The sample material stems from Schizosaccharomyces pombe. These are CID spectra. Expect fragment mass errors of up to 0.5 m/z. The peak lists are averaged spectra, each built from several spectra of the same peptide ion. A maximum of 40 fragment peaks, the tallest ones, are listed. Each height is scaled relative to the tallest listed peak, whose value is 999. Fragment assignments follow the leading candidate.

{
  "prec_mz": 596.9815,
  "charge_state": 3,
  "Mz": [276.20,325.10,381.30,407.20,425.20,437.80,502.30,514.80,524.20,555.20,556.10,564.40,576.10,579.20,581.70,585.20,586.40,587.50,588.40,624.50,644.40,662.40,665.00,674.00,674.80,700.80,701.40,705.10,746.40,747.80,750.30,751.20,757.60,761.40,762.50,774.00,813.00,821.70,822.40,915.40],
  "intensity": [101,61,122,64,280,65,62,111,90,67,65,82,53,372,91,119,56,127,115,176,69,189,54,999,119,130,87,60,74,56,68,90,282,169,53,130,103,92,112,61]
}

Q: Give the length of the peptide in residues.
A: 15 residues long.

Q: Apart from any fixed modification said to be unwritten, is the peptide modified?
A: Yes, the peptide bears carbamidomethylation on C11.

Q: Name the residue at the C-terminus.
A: K = lysine.

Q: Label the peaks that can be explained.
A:
276.20	y2 +EK
662.40	y5 +C[Carbamidomethyl]LL
761.40	y6 +V
381.30	y6++
437.80	y7++ +I
624.50	y10++ +EDE
674.00	y11++ +V
774.00	y13++ +SI
915.40	b8
514.80	b9++ +I
564.40	b10++ +V
700.80	b12++ +C[Carbamidomethyl]L
757.60	b13++ +L
665.00	y11-H2O++
425.20	b4-H2O
524.20	b5-H2O
813.00	b14-H2O++
821.70	y14-H2O++ or b14++
762.50	y6 13C

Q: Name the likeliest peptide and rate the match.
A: {"EISIVEDEIVC[Carbamidomethyl]LLEK": "almost certain"}

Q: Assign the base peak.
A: The peak at m/z 674.00 is assigned to y11++, which represents the last 11 residues (VEDEIVCLLEK), charge 2+.

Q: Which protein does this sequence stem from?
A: Actin cytoskeleton-regulatory complex protein sla1 (sla1, O13736), residues 33 to 47.

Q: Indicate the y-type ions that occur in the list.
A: y2, y5, y6, y7, y10, y11 and y13.

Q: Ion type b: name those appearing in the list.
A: b8, b9, b10, b12 and b13.